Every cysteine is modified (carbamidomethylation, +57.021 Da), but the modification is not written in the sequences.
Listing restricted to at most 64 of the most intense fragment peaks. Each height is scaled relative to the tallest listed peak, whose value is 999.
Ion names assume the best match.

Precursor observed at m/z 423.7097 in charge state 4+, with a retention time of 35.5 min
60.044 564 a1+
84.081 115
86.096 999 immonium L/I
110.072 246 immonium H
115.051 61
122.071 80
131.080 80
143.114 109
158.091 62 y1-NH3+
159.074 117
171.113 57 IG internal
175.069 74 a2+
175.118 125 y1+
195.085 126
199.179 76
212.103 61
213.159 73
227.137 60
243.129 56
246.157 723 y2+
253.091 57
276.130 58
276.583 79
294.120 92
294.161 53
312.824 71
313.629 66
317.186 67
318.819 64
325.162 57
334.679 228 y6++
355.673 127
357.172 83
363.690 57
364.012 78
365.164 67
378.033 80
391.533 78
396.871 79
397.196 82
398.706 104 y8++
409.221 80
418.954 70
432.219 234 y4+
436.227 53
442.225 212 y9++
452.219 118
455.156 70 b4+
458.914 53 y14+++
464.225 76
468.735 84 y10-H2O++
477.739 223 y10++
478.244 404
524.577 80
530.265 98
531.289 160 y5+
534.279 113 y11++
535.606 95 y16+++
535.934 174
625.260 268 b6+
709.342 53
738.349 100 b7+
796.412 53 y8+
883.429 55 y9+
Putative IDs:
1) SDDHIGIASAGHVADAR, 99%
PTMs: none; Calculated monoisotopic mass: 1690.8023 Da; Precursor mass error: +4.4 ppm; Bond coverage: 12 of 16; Neutral mass: 1690.810 Da; Order not shown by the fragments: I5-G6, A10-G11, A14-D15

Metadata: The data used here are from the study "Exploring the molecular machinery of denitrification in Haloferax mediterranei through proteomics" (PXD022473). Material from Haloferax mediterranei ATCC 33500 was analysed. Sample details: strain: R-4 (ATCC 33500); material: membrane fraction (detergent micelles); genotype: wild type; treatment: anaerobic with 50 mM nitrate (denitrifying); time: 6 days anaerobic incubation; medium: 20% salt water with 0.5% yeast extract; extract: Triton X-100 solubilised membrane proteins; method: reversed-phase peptide LC, positive ESI QTOF, Auto MS/MS. Digestion: trypsin. Fragmentation type: CID.